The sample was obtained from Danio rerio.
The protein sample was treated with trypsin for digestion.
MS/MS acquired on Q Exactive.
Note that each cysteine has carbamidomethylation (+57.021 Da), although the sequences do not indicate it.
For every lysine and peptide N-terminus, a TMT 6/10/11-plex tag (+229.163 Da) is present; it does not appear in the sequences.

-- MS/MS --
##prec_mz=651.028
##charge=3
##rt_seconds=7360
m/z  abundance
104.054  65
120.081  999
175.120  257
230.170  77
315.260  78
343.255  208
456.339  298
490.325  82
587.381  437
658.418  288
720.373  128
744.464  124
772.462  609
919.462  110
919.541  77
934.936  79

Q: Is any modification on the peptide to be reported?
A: No reportable modification.

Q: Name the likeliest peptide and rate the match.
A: ILMANFLAQTEALMR
Confidence: 99%

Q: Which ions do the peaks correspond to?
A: imm. F = 120.081 | b5 = 772.462 | b3 = 587.381 | b2 = 456.339 | b4 = 658.418 | y1 = 175.120 | b1 = 343.255 | y6 = 720.373 | a5 = 744.464 | y8 = 919.462 | a1 = 315.260 | cleaved tag = 230.170 | imm. M = 104.054

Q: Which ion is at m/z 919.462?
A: The peak at m/z 919.462 is y8: the last 8 residues (AQTEALMR), charge 1+.

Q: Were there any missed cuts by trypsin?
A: Missed cleavages: none.